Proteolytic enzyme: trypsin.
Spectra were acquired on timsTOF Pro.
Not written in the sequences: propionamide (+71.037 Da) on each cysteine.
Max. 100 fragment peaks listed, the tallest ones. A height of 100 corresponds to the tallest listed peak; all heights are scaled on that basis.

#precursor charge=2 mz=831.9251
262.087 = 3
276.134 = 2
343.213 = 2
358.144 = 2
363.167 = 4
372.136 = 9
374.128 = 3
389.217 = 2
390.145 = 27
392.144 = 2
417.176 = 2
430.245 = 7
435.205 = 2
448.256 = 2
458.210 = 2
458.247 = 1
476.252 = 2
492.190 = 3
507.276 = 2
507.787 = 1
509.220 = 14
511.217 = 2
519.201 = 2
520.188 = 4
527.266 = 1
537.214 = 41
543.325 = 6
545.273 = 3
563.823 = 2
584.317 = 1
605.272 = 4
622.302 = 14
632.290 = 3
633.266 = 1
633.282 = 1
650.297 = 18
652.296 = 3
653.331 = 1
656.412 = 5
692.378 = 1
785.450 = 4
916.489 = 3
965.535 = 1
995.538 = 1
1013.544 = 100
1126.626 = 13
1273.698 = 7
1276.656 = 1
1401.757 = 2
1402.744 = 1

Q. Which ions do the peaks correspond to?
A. 262.09 = b2; 276.13 = int(QF); 343.21 = y3; 358.14 = int(PME); 363.17 = int(SQF); 372.14 = b3-H2O; 389.22 = int(QFI); 390.15 = b3; 430.25 = y4; 476.25 = int(SQFI); 507.28 = y9++; 509.22 = a4; 519.20 = b4-H2O; 520.19 = b4-NH3; 537.21 = b4; 543.33 = y5; 563.82 = y10++; 622.30 = a5; 632.29 = b5-H2O; 633.27 = b5-NH3; 650.30 = b5; 656.41 = y6; 692.38 = y12-H2O++; 785.45 = y7; 916.49 = y8; 995.54 = y9-H2O; 1013.54 = y9; 1126.63 = y10; 1273.70 = y11; 1401.76 = y12

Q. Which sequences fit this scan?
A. CSQFIPMEIISAPR (confident)

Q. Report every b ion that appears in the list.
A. b2, b3, b4 and b5.

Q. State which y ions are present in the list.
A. y3, y4, y5, y6, y7, y8, y9, y10, y11 and y12.